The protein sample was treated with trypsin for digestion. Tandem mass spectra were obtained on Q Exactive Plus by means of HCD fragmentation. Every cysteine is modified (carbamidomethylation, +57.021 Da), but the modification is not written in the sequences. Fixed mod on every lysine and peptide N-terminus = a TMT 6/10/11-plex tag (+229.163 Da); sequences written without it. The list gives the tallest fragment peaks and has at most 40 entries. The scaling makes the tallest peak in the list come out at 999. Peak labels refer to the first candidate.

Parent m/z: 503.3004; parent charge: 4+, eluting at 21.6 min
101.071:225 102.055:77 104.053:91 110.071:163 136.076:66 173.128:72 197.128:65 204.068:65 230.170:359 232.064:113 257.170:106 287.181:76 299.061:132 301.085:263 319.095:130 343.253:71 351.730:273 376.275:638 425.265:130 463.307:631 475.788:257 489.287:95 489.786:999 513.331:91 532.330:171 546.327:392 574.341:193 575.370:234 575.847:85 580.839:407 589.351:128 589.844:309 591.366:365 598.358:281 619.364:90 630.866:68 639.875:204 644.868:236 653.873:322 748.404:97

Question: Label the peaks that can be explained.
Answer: 376.28 [y1+], 463.31 [y2+], 591.37 [y3+], 351.73 [b2++], 425.27 [b3++], 489.79 [b4++], 546.33 [b5++], 589.84 [b6++], 653.87 [b7++], 574.34 [y3-NH3+], 287.18 [y3-H2O++], 580.84 [b6-H2O++], 644.87 [b7-H2O++], 101.07 [immonium Q], 102.06 [immonium E], 230.17 [intact tag]

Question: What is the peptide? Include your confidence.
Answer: KDFEISQIQSK
Conf.: almost certain

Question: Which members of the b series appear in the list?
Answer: b2, b3, b4, b5, b6 and b7.

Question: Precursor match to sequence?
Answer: Referenced to the computed m/z of 503.3014, the error is -2.0 ppm.

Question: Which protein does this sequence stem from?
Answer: Myosin heavy chain, skeletal muscle, adult (P13538), residues 1086 to 1096; number of other genes with the same peptide: 8.